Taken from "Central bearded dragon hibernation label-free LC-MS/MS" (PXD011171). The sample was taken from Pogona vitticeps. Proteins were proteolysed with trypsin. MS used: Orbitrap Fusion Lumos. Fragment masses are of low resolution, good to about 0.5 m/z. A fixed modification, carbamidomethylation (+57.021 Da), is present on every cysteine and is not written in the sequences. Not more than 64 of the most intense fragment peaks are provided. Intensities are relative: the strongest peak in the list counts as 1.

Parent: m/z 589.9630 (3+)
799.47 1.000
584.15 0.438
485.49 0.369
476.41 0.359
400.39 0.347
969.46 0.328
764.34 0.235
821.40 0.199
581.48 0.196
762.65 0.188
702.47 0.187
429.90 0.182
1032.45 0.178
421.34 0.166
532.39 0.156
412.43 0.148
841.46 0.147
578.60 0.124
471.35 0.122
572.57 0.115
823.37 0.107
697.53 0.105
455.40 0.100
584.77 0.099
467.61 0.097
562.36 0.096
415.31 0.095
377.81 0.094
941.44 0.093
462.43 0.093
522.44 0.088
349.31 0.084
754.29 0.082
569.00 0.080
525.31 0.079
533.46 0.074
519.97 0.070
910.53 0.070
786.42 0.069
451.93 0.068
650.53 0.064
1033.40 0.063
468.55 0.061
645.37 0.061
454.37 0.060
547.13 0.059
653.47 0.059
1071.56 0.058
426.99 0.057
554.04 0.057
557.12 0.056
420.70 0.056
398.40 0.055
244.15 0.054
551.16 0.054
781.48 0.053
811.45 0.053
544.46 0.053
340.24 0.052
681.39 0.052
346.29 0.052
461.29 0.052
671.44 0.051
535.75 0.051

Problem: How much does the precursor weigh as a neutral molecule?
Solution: 1766.867 Da, where the mass equals 3 times (m/z − 1.00728).

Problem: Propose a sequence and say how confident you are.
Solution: SSRHTQGSQPGLADQAK
Estimated confidence: very strong, 99%
Alternative assignments: none

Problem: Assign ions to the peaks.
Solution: 346.29 y3 | 461.29 y4 | 532.39 y5 | 702.47 y7 | 799.47 y8 | 400.39 y8(2+) | 1071.56 y11 | 697.53 b6 | 349.31 b6(2+) | 754.29 b7 | 377.81 b7(2+) | 841.46 b8 | 421.34 b8(2+) | 969.46 b9 | 485.49 b9(2+) | 562.36 b11(2+) | 811.45 b16(2+) | 781.48 y8-H2O | 910.53 y9-NH3 | 455.40 y9-H2O(2+) | 412.43 b8-H2O(2+) | 476.41 b9-H2O(2+) | 584.15 prec-H2O(3+) | 533.46 y5 iso1

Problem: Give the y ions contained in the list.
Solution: y3, y4, y5, y7, y8 and y11.